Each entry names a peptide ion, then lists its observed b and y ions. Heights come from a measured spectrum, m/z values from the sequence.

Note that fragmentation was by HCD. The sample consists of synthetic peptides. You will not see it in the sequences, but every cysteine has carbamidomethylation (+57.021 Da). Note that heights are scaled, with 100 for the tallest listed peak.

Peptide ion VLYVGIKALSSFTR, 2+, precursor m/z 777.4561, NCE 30
175.12 7 y1
213.16 49 b2
276.17 2 y2
376.22 63 b3
423.24 2 y3
455.26 9 y8++
475.29 7 b4
510.27 8 y4
511.80 3 y9++
532.31 22 b5
540.31 24 y10++
589.85 50 y11++
597.30 20 y5
645.40 10 b6
671.38 100 y12++
710.38 27 y6
727.92 35 y13++
773.49 3 b7
781.42 70 y7
844.53 10 b8
909.52 74 y8
957.61 4 b9
1022.60 19 y9
1079.62 97 y10
1178.69 28 y11
1341.75 21 y12

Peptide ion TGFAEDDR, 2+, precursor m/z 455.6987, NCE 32
159.08 22 b2
175.12 31 y1
290.15 42 y2
306.14 11 b3
376.66 4 y6++
405.17 16 y3
534.22 38 y4
605.25 100 y5
752.32 36 y6
809.34 30 y7

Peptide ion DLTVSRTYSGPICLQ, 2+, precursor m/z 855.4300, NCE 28
147.08 100 y1
229.12 22 b2
260.16 84 y2
330.17 25 b3
420.19 80 y3
429.23 4 b4
512.26 2 b9++
516.27 3 b5
533.28 3 y4
540.77 4 b10++
589.30 18 b11++
630.33 23 y5
645.84 10 b12++
672.37 20 b6
687.35 29 y6
725.85 10 b13++
773.42 17 b7
774.38 17 y7
782.40 5 b14++
936.48 48 b8
1023.51 54 b9
1080.53 54 b10
1177.58 3 b11
1194.59 7 y10
1281.63 19 y11
1290.67 80 b12
1380.69 4 y12
1450.70 27 b13
1563.78 7 b14